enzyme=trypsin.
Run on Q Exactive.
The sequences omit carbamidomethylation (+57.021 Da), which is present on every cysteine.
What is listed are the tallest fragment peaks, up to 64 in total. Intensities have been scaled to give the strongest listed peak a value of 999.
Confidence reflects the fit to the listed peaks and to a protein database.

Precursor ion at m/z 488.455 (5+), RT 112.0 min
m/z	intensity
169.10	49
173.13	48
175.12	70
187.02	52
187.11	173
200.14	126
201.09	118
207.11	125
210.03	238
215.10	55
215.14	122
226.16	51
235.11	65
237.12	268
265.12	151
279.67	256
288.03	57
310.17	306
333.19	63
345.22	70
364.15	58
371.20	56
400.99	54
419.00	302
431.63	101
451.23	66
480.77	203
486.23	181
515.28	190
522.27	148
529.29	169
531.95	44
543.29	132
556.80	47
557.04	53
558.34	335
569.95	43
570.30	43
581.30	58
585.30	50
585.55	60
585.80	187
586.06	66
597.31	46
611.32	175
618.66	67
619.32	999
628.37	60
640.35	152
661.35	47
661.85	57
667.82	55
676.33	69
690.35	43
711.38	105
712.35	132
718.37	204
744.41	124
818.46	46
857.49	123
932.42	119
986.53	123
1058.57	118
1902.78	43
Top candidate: VDVRDPEGYKGYVAAAKPAFER - very high, 99%
Modifications: none
Share of listed intensity explained: 34%
Cleavages seen: 11 of 21
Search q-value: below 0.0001
Neutral mass: 2437.239 Da
Stretches of unproven order: V1-D2, V3-D5, P6-E7, G8-K10, G11-Y12, A16-K17, F20-E21
Assignments:
175.12,y1
451.23,y3
522.27,y4
619.32,y5
310.17,y5²⁺
818.46,y7
480.77,y9²⁺
640.35,y12²⁺
543.29,y15³⁺
618.66,y17³⁺
215.10,b2
585.30,b5
690.35,b12²⁺
187.11,a2
371.20,internal DVR
486.23,internal DVRD
Probable second peptide in the scan: VKDTAITYAELADPKWK (4+), giving y2 333.19, b5 515.28, y4 558.34, b6 628.37, y6 744.41, y7 857.49, y8 986.53